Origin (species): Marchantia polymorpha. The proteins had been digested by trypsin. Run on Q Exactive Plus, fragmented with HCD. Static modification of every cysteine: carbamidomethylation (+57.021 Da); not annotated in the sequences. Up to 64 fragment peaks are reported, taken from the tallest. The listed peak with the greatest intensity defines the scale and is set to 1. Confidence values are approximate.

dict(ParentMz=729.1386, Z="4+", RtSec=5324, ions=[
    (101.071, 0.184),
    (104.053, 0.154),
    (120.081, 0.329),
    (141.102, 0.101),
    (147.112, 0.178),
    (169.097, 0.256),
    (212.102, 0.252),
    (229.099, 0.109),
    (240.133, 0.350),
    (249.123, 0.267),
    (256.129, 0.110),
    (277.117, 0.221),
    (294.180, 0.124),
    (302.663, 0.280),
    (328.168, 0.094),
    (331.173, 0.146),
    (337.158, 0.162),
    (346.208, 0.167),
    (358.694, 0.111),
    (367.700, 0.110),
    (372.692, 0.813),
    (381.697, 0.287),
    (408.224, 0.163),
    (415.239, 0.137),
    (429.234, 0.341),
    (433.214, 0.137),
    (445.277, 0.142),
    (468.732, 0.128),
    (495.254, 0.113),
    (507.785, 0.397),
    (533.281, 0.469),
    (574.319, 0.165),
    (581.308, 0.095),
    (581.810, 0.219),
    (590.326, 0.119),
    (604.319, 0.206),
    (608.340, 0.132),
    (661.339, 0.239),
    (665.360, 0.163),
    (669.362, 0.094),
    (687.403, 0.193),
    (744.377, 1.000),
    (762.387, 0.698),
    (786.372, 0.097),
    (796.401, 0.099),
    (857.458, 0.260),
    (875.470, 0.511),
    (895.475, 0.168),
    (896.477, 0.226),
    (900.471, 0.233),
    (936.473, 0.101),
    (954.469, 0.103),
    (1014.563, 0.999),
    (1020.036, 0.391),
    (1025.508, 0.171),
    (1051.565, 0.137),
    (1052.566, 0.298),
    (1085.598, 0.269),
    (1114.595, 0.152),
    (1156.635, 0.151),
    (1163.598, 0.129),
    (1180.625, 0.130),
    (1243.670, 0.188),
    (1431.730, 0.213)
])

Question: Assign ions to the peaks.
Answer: 147.112 = y1 +K; 346.208 = y3 +AQ; 445.277 = y4 +V; 574.319 = y5 +E; 687.403 = y6 +L; 1014.563 = y9 +PMV; 507.785 = y9^2+; 1085.598 = y10 +A; 1156.635 = y11 +A; 1243.670 = y12 +S; 1431.730 = y14 +GM; 900.471 = y18^2+; 1020.036 = y21^2+ +PAA; 337.158 = b4; 533.281 = b6 +PV; 604.319 = b7 +A; 302.663 = b7^2+; 661.339 = b8 +G; 331.173 = b8^2+; 762.387 = b9 +T; 381.697 = b9^2+; 875.470 = b10 +I; 1114.595 = b13 +PAA; 744.377 = b9-H2O; 372.692 = b9-H2O^2+; 857.458 = b10-H2O; 429.234 = b10-H2O^2+; 141.102 = AP-CO internal; 169.097 = AP internal; 229.099 = PM internal; 240.133 = PAA internal; 256.129 = PAS internal; 328.168 = PMV internal; 408.224 = PAAPA internal; 495.254 = PAAPAS internal; 669.362 = PMVLEV internal; 101.071 = immonium Q; 104.053 = immonium M

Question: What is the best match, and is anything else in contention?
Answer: {"HAGAPVAGTIPAAPASLGMSAAPMVLEVAQK": 0.99}

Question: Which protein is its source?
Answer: Thioredoxin domain-containing protein (AXG93_17s1020, A0A176VHX6), residues 107 to 137.

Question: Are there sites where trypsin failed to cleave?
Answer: None were missed.

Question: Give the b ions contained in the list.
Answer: b4, b6, b7, b8, b9, b10 and b13.

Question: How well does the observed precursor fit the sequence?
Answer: theoretical_mz=729.1386; error=0.0 ppm.